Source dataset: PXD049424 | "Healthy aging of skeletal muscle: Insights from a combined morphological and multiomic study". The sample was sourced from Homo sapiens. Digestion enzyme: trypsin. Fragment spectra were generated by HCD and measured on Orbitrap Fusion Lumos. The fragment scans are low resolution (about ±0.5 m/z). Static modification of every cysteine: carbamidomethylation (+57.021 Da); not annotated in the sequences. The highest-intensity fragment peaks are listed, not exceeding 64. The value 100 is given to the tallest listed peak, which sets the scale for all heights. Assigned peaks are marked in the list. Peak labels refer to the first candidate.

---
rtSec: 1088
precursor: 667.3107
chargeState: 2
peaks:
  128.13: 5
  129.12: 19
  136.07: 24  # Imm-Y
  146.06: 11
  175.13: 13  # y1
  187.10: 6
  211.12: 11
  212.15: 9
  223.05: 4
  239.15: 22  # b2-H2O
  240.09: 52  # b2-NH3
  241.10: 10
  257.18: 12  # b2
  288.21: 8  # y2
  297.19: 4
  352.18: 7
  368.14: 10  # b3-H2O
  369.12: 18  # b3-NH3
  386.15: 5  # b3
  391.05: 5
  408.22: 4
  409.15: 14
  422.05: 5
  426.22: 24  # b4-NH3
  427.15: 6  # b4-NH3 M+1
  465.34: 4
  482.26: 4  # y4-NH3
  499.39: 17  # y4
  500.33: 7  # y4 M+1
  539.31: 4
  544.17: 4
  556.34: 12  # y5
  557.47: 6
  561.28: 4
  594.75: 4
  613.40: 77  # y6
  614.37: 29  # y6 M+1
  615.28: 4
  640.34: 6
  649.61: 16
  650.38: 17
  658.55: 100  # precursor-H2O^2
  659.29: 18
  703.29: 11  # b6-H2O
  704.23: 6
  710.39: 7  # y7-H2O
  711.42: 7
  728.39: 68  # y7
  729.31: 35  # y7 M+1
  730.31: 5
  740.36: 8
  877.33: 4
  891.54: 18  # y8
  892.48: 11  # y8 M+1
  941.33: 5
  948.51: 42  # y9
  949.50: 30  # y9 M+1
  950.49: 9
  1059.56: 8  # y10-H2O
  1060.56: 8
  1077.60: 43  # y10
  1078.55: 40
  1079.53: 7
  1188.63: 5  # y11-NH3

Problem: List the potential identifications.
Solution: QQEGYDGGPNLR (99%)

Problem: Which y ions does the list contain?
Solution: y1, y2, y4, y5, y6, y7, y8, y9 and y10.

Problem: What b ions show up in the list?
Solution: b2 and b3.